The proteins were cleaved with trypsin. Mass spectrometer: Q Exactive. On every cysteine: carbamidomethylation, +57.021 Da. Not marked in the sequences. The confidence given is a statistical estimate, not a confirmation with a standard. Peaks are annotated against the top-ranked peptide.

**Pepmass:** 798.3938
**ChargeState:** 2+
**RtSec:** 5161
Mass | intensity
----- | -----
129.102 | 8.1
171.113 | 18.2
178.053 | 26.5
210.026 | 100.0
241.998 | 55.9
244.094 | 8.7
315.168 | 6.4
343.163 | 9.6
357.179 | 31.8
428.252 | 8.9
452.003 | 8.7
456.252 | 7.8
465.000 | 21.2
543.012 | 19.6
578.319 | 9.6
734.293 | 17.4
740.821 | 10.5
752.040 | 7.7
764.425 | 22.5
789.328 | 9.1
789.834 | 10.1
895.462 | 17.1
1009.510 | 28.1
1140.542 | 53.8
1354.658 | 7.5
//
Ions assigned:
578.319,y6
764.425,y8 +SV
895.462,y9 +M
1009.510,y10 +N
1140.542,y11 +M
1354.658,y13 +DV
171.113,b2 +LG
357.179,b4 +AD
456.252,b5 +V
129.102,y1-H2O
428.252,a5
244.094,internal GAD
343.163,internal GADV
Possible sequences:
  LGADVMNMSVASSSVK (prob. 0.99)
Modifications: none | Formula: C65H114N18O24S2 | Monoisotopic mass: 1594.7695 Da | Precursor error: +2.2 ppm | Matched intensity: 44% | Measured neutral mass: 1594.773 Da